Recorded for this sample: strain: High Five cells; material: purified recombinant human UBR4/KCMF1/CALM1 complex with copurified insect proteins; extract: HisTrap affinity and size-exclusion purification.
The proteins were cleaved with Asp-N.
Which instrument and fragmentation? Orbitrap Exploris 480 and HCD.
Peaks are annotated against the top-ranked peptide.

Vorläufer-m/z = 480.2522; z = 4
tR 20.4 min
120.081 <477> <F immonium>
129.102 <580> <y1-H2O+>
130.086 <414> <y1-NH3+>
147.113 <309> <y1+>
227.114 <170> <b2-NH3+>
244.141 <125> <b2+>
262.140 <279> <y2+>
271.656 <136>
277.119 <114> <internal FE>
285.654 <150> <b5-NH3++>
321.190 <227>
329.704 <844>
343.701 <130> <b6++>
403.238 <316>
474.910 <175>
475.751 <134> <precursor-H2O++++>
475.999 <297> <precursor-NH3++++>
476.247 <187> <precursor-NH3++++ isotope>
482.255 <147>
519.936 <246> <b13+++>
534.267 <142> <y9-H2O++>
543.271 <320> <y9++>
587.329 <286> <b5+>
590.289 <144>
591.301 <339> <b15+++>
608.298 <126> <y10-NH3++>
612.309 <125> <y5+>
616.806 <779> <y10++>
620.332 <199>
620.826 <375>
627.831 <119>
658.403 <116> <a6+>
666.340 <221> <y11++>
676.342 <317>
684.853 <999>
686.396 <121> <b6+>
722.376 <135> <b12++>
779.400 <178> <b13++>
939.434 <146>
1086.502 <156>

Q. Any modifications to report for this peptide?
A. The answer is no.

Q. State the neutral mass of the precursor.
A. 1916.980 Da, i.e. (m/z − 1.00728) × 4.

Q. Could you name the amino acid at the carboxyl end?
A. Lysine, i.e. K.

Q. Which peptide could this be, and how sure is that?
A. SRKSQVFESTRHNVDK (prob. 99%)

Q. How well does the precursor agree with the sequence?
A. Calculated m/z 480.2527 implies an error of -1.0 ppm.

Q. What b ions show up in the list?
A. b2, b5, b6, b12, b13 and b15.